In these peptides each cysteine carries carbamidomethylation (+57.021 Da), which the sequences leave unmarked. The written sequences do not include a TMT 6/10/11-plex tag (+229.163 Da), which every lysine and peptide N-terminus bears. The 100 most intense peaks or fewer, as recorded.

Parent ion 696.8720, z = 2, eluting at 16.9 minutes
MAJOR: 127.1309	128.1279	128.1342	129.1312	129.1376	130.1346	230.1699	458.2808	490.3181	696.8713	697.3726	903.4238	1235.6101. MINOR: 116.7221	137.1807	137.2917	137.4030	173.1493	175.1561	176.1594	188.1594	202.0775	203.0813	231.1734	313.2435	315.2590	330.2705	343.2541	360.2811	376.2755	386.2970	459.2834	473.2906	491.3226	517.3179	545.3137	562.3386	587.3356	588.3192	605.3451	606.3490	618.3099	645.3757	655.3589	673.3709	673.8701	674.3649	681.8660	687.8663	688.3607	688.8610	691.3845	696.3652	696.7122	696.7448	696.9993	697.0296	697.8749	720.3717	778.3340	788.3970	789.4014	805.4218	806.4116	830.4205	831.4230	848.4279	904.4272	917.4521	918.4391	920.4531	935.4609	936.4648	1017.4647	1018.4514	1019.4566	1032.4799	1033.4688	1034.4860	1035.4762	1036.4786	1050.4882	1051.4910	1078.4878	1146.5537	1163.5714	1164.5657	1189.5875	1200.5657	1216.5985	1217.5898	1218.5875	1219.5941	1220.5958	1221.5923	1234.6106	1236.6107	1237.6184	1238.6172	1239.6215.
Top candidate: LDSQDDNK (0.99)
Modified residues: only the fixed ones
Formula: C52[13C]8H99N13[15N]2O22
Precursor mass error: -0.3 ppm
Backbone bonds with an ion: 7 of 7
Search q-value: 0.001
Protein: Response regulator transcription factor (EU348_19485, A0A411DSD7)
Residues: 213-220
Ion assignments: tag reporter (127.1309); tag reporter (128.1279); tag reporter (128.1342); tag reporter (129.1312); tag reporter (129.1376); tag reporter (130.1346); intact tag (230.1699); intact tag+i (231.1734); a1 (315.2590); b1 (343.2541); y1 (376.2755); b2 (458.2808); b2+i (459.2834); y2-NH3 (473.2906); y2 (490.3181); y2+i (491.3226); a3 (517.3179); b3 (545.3137); y3-H2O (587.3356); y3-NH3 (588.3192); y3 (605.3451); y3+i (606.3490); a4 (645.3757); b4-H2O (655.3589); b4 (673.3709); parent-H2O^2 (687.8663); parent-NH3^2 (688.3607); parent-NH3^2+i (688.8610); parent^2 (696.8713); parent^2+i (697.3726); parent^2+2i (697.8749); y4 (720.3717); b5 (788.3970); b5+i (789.4014); y5-H2O (830.4205); y5 (848.4279); b6 (903.4238); b6+i (904.4272); y6-H2O (917.4521); y6-NH3 (918.4391); y6 (935.4609); y6+i (936.4648); b7 (1017.4647); y7-H2O (1032.4799); y7-NH3 (1033.4688); y7 (1050.4882); y7+i (1051.4910)

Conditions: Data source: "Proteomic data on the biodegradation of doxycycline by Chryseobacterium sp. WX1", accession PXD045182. Species: Chryseobacterium sp. P567. Sample conditions: strain: WX1; material: cells; time: 24 h; medium: doxycycline degradation medium. Protease: trypsin. MS2 spectra: HCD, acquired on Orbitrap Exploris 480.